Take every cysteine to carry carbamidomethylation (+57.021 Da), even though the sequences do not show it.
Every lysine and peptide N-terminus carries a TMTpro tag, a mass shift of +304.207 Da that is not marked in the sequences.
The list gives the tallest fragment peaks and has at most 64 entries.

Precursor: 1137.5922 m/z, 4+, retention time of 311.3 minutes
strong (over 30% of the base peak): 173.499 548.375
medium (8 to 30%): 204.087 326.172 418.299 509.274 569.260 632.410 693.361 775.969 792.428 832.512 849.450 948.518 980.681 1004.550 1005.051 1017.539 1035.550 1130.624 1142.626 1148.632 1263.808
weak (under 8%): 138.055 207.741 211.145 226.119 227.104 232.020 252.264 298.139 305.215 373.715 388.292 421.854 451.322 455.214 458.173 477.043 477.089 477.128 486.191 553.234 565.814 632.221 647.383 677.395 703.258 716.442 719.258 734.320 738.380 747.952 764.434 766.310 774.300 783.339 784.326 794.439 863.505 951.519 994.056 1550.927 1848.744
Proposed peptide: ICDVGVSLPLDENMTVTDPEACYIGTEPWKPK
Certainty: highly likely
Chemical formula: C183[13C]21H323N41[15N]6O62S3 | Share of listed intensity explained: 57% | Bonds covered: 15 of 31 | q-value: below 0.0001 | From protein: Lymphokine-activated killer T-cell-originated protein kinase (Pbk, Q9JJ78) | Protein positions: 183-214 | Measured neutral mass: 4546.340 Da | Order taken from the database: C2-D3, P9-D18, P19-A21, C22-Y23, G25-E27, P28-W29
Identified fragments:
- 451.322: y1
- 548.375: y2
- 980.681: y3
- 1263.808: y5
- 632.410: y5^2
- 1550.927: y8
- 775.969: y8^2
- 832.512: y9^2
- 994.056: y11^2
- 1142.626: y14^2
- 418.299: b1
- 693.361: b3
- 792.428: b4
- 849.450: b5
- 948.518: b6
- 1035.550: b7
- 1148.632: b8
- 1017.539: b7-18
- 1130.624: b8-18
- 764.434: a4
- 211.145: internal LP
- 227.104: internal PE
- 298.139: internal PEA
- 326.172: internal PLD
- 455.214: internal PLDE
- 458.173: internal PEAC
- 569.260: internal PLDEN
- 716.442: internal PWK
- 734.320: internal PEACYI
- 305.215: cleaved tag

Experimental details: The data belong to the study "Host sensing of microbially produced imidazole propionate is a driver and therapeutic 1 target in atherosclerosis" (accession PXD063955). The sample material stems from Mus musculus. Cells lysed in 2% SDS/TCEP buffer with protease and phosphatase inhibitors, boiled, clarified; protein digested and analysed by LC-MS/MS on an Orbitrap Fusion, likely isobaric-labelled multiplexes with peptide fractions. Proteolytic enzyme: trypsin. For these measurements the instrument was Orbitrap Fusion and fragmentation was done by HCD.